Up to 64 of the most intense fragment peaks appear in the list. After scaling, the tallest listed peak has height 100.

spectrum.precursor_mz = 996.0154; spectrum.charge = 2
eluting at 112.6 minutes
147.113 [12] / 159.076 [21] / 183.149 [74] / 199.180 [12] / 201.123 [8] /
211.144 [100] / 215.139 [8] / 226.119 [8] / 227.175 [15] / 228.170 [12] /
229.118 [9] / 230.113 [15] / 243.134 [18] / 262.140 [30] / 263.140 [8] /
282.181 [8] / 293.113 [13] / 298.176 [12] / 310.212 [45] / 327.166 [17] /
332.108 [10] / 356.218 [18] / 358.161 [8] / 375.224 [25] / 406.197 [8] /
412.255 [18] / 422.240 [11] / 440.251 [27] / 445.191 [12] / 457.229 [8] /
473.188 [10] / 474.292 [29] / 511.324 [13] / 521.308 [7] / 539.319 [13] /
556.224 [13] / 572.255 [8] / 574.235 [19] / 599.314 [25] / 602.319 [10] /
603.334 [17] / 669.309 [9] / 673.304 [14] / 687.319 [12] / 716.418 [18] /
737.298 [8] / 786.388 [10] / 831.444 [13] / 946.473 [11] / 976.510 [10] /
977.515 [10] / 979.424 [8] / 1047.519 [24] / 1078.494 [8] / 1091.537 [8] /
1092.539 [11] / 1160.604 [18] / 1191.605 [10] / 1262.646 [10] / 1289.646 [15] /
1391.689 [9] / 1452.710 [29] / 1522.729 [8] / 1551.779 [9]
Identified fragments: y1 147.11, y2 262.14, y3 375.22, y4 474.29, y5 603.33, y6 716.42, y7 831.44, y8 946.47, y9 1047.52, y11 1289.65, y12 1452.71, y13 1551.78, b2 159.08, b3 230.11, b4 327.17, b5 440.25, b6 539.32, b5-H2O 422.24, b6-H2O 521.31, a5 412.26, a6 511.32, internal-GAP 226.12, internal-APL 282.18, internal-PLV 310.21, internal-TDD 332.11, internal-DLE 358.16, internal-YEL 406.20, internal-LTDD 445.19, internal-DLEV 457.23, internal-DDLE 473.19, internal-PLVYE 602.32
Best candidate: TGAPLVYELTDDLEVIDK (prob. 99%)
Modified residues: none
Chemical formula: C89H143N19O32
Calculated mass: 1990.0147 Da
Mass error: +0.8 ppm
Share of listed intensity explained: 48%
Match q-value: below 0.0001
From protein: 2,3-bisphosphoglycerate-dependent phosphoglycerate mutase (gpmA, P65708)
Position in protein: 208-225
Species: Staphylococcus aureus
Order not fixed by the main ion series: T1-G2, E8-L9
Likely interfering peptide: ILELMEAVDTYIPTPER, 2+, precursor 995.51. Ions: b2 227.18, b3 356.22, y5 599.31, y8 976.51, y9 1091.54

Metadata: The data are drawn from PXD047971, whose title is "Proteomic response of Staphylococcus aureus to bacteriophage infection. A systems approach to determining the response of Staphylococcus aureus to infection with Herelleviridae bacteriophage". The sample under study is from Staphylococcus aureus. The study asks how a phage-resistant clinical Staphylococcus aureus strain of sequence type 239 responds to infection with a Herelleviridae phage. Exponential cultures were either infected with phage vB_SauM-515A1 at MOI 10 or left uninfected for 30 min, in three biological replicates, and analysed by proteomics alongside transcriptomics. Sample details: strain: SA191REV (sequence type 239); material: cells; medium: LB. The protease here was trypsin. The instrument in this experiment was Q Exactive HF.